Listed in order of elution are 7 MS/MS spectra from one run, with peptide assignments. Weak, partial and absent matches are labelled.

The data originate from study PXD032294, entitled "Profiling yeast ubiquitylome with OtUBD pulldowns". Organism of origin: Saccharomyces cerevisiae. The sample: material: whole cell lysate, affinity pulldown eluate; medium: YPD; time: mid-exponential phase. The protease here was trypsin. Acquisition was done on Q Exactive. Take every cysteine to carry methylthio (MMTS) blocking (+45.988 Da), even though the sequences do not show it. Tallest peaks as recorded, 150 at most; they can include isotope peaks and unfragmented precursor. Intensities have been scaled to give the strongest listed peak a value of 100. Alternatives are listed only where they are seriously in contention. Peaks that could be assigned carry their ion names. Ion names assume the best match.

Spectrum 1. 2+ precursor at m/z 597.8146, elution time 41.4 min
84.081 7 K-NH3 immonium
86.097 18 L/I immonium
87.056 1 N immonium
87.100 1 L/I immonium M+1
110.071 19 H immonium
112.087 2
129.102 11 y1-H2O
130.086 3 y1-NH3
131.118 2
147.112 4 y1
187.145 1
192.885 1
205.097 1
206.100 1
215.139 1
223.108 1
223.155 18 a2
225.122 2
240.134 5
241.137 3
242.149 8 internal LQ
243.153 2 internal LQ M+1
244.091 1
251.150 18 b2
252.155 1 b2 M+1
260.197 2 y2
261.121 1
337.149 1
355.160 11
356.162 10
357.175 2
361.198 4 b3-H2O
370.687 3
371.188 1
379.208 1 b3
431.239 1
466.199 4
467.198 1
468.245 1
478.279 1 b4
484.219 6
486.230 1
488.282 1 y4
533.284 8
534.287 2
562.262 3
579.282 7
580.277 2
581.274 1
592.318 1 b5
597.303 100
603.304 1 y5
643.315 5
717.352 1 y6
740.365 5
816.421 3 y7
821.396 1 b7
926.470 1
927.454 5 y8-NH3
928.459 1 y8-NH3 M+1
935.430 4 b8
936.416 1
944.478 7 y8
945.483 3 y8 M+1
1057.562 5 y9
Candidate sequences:
- HLQVNN(deam)NNLK	0.80
- HLQVNNN(deam)NLK	0.10
- HLQVN(deam)NNNLK	0.05
Precursor neutral mass: 1193.615 Da

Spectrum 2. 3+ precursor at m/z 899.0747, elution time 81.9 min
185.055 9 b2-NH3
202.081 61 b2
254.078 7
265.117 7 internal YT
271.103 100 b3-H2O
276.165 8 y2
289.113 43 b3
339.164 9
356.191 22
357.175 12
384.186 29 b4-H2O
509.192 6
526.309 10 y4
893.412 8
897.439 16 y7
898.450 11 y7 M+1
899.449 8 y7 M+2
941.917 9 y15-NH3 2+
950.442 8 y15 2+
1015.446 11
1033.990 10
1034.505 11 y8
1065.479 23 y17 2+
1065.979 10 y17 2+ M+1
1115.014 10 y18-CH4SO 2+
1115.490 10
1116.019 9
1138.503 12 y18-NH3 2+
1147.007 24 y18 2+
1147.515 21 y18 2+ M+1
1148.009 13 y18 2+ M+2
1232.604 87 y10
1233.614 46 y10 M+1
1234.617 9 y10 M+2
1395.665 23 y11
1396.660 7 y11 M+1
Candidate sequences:
- SNSIYTEDIEM(ox)YPTHNEQHLTR as its M+1 isotope	0.99
Modified residues: oxidation on M11 | Formula: C114H172N32O42S | Bonds covered: 11 of 21 | Precursor neutral mass: 2694.202 Da (M+1 peak) | Order not shown by the fragments: S1-N2, T6-E7, D8-M11, P13-T14, N16-Q18, H19-L20, T21-R22

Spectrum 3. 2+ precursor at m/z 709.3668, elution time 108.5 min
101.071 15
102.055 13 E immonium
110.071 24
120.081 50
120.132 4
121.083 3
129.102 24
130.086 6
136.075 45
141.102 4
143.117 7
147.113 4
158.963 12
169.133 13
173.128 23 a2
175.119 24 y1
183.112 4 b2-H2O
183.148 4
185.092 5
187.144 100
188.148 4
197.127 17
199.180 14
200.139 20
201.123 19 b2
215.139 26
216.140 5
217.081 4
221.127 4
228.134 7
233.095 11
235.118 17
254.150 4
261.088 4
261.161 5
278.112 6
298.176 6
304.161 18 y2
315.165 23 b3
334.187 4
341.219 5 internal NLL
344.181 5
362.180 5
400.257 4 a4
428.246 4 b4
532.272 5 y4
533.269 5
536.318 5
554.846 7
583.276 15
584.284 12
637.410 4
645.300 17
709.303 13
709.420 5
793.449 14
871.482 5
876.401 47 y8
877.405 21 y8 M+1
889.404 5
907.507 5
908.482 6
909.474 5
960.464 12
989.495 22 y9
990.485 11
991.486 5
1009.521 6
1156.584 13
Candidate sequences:
- TVNLLGTADLDER as its M+1 isotope	0.90
Modified residues: none | Formula: C59H101N17O23 | Bonds covered: 7 of 12 | Precursor neutral mass: 1416.719 Da (M+1 peak) | Order not shown by the fragments: T1-V2, G6-D9, L10-D11

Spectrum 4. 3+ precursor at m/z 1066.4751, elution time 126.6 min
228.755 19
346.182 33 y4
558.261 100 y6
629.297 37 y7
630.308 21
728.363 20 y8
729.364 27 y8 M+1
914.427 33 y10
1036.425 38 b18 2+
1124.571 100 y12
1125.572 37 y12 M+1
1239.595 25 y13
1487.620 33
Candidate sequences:
- YDGKEVTNEPEFEEGTMDPLADVAPDGGGR as its M+2 isotope	0.60
Precursor neutral mass: 3196.403 Da (M+2 peak)

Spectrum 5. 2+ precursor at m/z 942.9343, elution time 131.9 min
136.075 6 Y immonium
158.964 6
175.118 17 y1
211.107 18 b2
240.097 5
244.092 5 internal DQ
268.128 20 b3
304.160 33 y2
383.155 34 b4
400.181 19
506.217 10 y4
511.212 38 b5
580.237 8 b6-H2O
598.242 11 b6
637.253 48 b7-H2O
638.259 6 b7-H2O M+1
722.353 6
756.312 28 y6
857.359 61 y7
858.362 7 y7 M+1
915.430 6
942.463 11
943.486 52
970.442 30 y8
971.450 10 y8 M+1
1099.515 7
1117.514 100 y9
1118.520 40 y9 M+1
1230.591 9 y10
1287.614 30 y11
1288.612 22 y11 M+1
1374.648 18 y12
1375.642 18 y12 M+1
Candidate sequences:
- IN(-nh3)GDQSGIFITSYSDER	0.70
Precursor neutral mass: 1883.854 Da

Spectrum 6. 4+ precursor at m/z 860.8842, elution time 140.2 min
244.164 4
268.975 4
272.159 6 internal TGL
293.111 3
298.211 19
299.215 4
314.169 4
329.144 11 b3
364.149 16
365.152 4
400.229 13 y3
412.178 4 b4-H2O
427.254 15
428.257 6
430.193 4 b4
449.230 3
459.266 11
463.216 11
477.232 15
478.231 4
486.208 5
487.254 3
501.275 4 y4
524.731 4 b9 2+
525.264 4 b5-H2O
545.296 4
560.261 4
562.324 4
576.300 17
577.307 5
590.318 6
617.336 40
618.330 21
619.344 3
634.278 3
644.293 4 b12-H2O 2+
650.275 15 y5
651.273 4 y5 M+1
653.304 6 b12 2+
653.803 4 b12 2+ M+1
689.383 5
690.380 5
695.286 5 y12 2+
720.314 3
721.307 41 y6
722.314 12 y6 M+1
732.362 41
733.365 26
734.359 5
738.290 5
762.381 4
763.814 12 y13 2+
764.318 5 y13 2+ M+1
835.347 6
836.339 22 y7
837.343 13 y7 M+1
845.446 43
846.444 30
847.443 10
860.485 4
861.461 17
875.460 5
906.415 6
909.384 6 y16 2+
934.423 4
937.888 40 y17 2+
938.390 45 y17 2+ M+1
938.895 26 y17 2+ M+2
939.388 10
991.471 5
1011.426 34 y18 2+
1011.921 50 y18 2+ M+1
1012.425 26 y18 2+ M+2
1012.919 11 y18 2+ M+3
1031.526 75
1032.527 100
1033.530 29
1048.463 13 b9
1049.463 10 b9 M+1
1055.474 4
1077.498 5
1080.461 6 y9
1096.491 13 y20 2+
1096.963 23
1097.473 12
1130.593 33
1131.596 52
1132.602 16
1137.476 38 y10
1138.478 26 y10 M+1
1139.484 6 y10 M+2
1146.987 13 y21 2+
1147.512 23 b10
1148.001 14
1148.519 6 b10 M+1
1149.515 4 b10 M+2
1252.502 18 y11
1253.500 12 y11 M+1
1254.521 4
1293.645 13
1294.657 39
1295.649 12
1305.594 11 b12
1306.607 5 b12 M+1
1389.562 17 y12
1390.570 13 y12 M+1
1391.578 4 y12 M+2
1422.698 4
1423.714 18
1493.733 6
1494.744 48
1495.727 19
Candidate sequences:
- NVDTIDKM(ox)DVTGLFGGSFHHDGPFDACTPQR as its M+1 isotope	0.99
Modified residues: oxidation on M8 | Formula: C147H219N41O49S3 | Bonds covered: 19 of 30 | Precursor neutral mass: 3439.508 Da (M+1 peak) | Order not shown by the fragments: N1-D3, I5-D9, G16-F18, P23-F24, P29-R31

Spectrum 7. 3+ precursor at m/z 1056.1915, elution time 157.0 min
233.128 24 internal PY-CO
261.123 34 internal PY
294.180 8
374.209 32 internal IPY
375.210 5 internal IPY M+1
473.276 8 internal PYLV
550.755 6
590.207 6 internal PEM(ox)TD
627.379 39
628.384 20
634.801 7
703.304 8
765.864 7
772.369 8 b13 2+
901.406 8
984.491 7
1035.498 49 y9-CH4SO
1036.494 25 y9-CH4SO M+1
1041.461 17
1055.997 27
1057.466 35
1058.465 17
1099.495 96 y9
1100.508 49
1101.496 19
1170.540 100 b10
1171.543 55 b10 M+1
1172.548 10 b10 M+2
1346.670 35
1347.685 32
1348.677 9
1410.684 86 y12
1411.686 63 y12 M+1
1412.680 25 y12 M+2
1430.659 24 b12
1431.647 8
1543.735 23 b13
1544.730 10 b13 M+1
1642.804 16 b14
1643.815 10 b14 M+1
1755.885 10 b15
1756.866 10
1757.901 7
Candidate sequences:
- ADAYLQEHEIPYLVLPTIPEM(ox)TDLYSK as its M+1 isotope	0.60
Precursor neutral mass: 3165.553 Da (M+1 peak)